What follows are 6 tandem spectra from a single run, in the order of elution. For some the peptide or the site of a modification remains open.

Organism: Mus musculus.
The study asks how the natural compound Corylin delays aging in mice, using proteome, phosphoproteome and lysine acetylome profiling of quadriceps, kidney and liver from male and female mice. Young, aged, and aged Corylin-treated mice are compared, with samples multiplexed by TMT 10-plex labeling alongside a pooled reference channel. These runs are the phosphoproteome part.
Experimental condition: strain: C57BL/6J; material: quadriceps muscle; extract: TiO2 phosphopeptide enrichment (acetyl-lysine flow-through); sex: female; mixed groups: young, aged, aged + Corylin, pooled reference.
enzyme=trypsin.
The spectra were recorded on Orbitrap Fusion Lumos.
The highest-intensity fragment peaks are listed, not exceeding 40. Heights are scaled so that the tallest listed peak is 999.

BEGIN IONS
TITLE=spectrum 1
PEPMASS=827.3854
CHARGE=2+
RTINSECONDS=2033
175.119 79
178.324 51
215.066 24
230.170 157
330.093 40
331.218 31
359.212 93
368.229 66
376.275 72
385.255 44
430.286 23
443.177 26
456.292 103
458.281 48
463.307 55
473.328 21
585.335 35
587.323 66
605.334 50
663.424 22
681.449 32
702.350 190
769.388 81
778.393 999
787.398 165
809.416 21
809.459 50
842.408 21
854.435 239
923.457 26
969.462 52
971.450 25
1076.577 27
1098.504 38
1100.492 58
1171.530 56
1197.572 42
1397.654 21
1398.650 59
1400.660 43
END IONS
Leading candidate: (+229.16)-EVEDAS(+79.97)EEAPLR
Estimated confidence: 0.99
Competing matches: none found
Interpreted peaks:
- precursor-H3PO4^2, 778.393
- y8-H3PO4, 854.435
- b4, 702.350
- whole tag, 230.170
- y4, 456.292
- b1, 359.212
- y1, 175.119
- y3-NH3, 368.229
- b3, 587.323
- b8-H3PO4, 1100.492
- b9-H3PO4, 1171.530
- y9-H3PO4, 969.462
- b2, 458.281
- y3, 385.255
- y11-H3PO4, 1197.572
- y10-H3PO4, 1098.504
- y5, 585.335
- a1, 331.218
- b7-H3PO4, 971.450
- a2, 430.286
- b6-H3PO4, 842.408

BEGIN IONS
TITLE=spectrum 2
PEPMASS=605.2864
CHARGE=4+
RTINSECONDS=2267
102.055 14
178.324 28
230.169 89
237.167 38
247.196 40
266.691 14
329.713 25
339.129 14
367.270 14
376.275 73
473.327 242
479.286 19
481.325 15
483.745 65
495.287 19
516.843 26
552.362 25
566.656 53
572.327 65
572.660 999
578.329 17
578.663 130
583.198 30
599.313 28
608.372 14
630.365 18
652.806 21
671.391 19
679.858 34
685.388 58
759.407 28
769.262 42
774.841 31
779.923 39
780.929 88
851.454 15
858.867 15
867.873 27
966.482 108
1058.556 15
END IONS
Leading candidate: (+229.16)-QHLENDPGS(+79.97)N(+0.98)EDADIPK(+229.16)
Estimated confidence: 0.85
Competing matches: none found
Interpreted peaks:
- y2, 473.327
- b6, 966.482
- whole tag, 230.169
- y1, 376.275
- b6^2, 483.745
- y2^2, 237.167
- b12-H3PO4^2, 774.841
- b14-H3PO4^2, 867.873
- b10-H3PO4^2, 652.806
- b2, 495.287
- b5, 851.454
- imm E, 102.055
- b3, 608.372

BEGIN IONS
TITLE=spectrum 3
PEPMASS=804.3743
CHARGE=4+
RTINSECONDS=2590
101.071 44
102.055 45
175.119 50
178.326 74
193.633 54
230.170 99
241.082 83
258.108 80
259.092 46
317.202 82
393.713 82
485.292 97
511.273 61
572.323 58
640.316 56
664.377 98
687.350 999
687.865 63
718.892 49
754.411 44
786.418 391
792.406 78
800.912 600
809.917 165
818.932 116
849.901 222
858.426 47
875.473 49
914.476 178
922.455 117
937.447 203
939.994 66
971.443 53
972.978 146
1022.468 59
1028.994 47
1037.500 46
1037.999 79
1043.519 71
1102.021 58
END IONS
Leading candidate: (+229.16)-SPASDVQQETGADPEVRLS(+79.97)PAEEAHQR as its M+1 isotope
Estimated confidence: 0.99
Competing matches: none found
Interpreted peaks:
- b5, 687.350
- y14-H3PO4^2, 800.912
- b6, 786.418
- y14^2, 849.901
- y8, 937.447
- b7, 914.476
- y18-H3PO4^2, 972.978
- y17-H3PO4^2, 922.455
- whole tag, 230.170
- b3, 485.292
- internal EE-H2O, 241.082
- b1, 317.202
- internal QE, 258.108
- y19-H3PO4^2 iso1, 1037.999
- y12-H3PO4^2, 687.865
- y4, 511.273
- b4, 572.323
- y5, 640.316
- y17^2, 971.443
- y1, 175.119
- y15-H3PO4^2, 858.426
- y19-H3PO4^2, 1037.500
- internal EE, 259.092
- imm E, 102.055
- imm Q, 101.071

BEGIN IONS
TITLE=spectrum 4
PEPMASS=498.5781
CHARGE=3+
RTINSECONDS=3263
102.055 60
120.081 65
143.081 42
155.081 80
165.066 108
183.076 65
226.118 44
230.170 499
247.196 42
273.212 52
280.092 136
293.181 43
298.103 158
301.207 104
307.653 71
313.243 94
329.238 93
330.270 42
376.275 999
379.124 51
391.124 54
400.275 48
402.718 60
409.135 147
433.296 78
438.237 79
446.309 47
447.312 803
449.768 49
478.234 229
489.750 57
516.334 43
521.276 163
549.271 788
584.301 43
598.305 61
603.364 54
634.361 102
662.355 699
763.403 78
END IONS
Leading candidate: (+229.16)-VC(+45.99)ALM(+15.99)SC(+45.99)AK(+229.16) as its M+2 isotope
Estimated confidence: 0.99
Competing matches: none found
Interpreted peaks:
- y1, 376.275
- y2, 447.312
- b3, 549.271
- b4, 662.355
- whole tag, 230.170
- b2, 478.234
- a3, 521.276
- a4, 634.361
- b1, 329.238

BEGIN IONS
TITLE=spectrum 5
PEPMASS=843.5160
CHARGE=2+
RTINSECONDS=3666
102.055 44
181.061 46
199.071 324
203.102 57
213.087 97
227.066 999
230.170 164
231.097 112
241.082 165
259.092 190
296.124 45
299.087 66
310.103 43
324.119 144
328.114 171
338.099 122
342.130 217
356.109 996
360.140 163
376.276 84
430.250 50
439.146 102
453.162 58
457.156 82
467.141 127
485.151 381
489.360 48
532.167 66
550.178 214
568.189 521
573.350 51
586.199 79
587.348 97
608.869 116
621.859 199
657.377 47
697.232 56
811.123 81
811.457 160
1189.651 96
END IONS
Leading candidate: (+229.16)-QLQRLAEELK(+229.16)
Estimated confidence: 0.40
Competing matches: none found
Interpreted peaks:
- whole tag, 230.170
- y1, 376.276
- y2, 489.360
- imm E, 102.055

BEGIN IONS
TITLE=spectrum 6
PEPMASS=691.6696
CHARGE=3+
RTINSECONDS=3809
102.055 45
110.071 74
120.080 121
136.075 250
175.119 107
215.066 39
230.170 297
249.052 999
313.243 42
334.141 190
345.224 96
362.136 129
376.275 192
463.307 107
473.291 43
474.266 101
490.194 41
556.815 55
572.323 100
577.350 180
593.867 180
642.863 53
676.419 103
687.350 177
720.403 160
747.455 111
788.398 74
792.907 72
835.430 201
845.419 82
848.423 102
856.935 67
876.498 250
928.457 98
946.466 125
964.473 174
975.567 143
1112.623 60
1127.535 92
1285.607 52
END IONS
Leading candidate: (+229.16)-NK(+100.02)DTGTYEDFVEGLR
Estimated confidence: 0.90
Competing matches: none found
Interpreted peaks:
- whole tag, 230.170
- imm Y, 136.075
- y7, 835.430
- b3, 687.350
- y8, 964.473
- y6, 720.403
- b6, 946.466
- imm F, 120.080
- y1, 175.119
- y4, 474.266
- b2, 572.323
- b6-H2O, 928.457
- y3, 345.224
- y9, 1127.535
- b5, 845.419
- b4, 788.398
- y11, 1285.607
- imm E, 102.055